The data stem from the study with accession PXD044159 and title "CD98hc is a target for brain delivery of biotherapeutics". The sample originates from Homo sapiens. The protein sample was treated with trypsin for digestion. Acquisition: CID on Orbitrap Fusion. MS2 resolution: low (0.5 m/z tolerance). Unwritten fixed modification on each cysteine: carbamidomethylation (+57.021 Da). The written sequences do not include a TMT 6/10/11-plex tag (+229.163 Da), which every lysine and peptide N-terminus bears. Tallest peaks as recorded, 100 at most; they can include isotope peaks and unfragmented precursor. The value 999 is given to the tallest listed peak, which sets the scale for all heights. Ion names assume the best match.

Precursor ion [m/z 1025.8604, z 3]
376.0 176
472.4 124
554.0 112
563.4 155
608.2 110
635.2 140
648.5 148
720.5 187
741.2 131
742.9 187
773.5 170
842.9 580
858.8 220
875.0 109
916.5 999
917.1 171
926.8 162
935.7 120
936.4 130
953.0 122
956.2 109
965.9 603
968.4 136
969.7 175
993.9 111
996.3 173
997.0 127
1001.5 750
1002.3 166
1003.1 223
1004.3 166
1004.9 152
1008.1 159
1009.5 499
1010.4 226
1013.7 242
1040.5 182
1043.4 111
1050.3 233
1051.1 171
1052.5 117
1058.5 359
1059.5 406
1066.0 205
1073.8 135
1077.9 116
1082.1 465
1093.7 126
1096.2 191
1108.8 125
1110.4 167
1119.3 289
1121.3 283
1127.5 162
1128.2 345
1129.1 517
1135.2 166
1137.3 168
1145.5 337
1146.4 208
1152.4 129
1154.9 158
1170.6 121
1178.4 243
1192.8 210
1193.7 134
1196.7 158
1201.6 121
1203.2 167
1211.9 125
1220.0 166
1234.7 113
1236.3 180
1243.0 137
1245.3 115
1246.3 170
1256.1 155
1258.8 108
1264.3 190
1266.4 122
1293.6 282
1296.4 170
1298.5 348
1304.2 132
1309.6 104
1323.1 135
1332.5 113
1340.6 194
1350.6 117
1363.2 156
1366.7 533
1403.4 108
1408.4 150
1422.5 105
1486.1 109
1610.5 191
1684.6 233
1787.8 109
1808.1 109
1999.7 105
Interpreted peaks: 916.5 -> b13^2+, 1001.5 -> y7, 965.9 -> b14^2+, 842.9 -> b12^2+, 1009.5 -> b15^2+, 1082.1 -> y17^2+, 1058.5 -> y8, 1298.5 -> b9, 1145.5 -> y9, 1293.6 -> b21^2+ or y21-18^2+, 1178.4 -> b19^2+, 1146.4 -> y9 M+1, 1040.5 -> y8-18, 1127.5 -> y9-18, 1243.0 -> b20^2+, 1170.6 -> b8
Sequence: ELPSEQQEQWEAFVSGPLAETNK (prob. 0.99)
Mods: only the fixed ones | Calculated monoisotopic mass: 3074.5602 Da | Precursor mass error: -0.3 ppm | From protein: Serine/threonine-protein phosphatase 6 regulatory subunit 1 (PPP6R1, Q9UPN7) | Taxon: Homo sapiens | Neutral mass: 3074.559 Da | Stretches of unproven order: E1-Q6, Q7-E8, W10-A12, P17-A19, T21-K23